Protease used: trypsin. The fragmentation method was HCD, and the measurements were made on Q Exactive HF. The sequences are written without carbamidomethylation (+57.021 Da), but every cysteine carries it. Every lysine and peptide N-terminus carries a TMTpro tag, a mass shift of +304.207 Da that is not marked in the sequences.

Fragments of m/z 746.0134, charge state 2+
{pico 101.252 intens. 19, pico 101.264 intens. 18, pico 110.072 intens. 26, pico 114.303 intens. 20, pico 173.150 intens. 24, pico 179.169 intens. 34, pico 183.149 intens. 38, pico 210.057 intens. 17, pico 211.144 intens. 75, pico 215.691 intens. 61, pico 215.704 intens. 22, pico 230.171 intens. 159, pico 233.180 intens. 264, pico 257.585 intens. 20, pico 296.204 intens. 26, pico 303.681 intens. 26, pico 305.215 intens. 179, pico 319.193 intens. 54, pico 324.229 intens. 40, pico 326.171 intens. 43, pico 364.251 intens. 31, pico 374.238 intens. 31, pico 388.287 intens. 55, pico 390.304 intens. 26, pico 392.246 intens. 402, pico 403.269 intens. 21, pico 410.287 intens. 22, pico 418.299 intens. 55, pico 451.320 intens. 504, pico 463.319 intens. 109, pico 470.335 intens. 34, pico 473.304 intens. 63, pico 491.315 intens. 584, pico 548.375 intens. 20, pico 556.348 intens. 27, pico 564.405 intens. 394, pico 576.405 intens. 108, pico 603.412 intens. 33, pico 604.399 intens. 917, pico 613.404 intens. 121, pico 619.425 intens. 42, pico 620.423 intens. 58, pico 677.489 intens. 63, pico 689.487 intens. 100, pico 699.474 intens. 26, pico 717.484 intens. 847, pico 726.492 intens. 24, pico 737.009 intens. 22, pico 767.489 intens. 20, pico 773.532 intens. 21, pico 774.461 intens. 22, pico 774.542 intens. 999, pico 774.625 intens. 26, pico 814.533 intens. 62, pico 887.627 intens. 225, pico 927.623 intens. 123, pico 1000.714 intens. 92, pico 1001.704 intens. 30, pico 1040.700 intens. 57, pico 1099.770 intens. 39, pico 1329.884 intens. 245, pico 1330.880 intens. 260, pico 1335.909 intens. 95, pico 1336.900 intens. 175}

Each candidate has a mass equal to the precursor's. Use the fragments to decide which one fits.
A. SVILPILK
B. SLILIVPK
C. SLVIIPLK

A
Matched fragment ions of the b and y series: 14 for A, 5 for B and 10 for C.

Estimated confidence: very strong, 99%
Explained peaks:
- LP-CO internal, 183.149
- LP internal, 211.144
- tag ion, 305.215
- ILP internal, 324.229
- a1, 364.251
- b1, 392.246
- y1, 451.320
- a2, 463.319
- b2-H2O, 473.304
- b2, 491.315
- y2, 564.405
- a3, 576.405
- b3, 604.399
- y3, 677.489
- a4, 689.487
- b4-H2O, 699.474
- b4, 717.484
- p-H2O 2+, 737.009
- y4, 774.542
- b5, 814.533
- y5, 887.627
- b6, 927.623
- y6, 1000.714
- b7, 1040.700
- y7, 1099.770